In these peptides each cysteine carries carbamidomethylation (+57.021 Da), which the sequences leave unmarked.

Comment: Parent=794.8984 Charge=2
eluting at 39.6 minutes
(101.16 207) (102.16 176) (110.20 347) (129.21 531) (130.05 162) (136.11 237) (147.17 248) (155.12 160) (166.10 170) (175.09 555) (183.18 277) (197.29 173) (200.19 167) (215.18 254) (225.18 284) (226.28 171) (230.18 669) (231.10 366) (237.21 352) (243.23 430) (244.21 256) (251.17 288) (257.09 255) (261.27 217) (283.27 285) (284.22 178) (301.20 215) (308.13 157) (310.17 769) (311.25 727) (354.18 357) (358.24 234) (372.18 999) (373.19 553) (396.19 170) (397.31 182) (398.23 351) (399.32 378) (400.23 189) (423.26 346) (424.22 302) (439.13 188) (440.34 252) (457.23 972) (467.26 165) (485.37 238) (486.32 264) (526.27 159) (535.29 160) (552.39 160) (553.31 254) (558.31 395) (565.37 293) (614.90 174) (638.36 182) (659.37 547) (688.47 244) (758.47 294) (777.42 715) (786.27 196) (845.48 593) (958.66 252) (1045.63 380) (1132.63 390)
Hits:
  EAQQSSLSVTTPGQR | very strong, 99%
Mods: none
Chemical formula: C64H109N21O26
Monoisotopic mass: 1587.7853 Da
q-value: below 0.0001
Measured neutral mass: 1587.782 Da
Residues the ladder does not order: E1-Q4, T11-Q14
Fragment annotation:
y1 175.09
b2-H2O 183.18
a3 301.20
y8++ 423.26
b4-H2O 439.13
y4-NH3 or b4-NH3 440.34
y4 or b4 457.23
b5-H2O 526.27
y5 558.31
y6 659.37
y7 758.47
y8 845.48
y9 958.66
y10 1045.63
y11 1132.63

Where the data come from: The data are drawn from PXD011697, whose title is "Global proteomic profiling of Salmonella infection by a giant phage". Proteins were cut into peptides with trypsin. Acquired on Orbitrap Fusion Lumos. Low-resolution MS/MS; allow 0.5 m/z on fragment masses.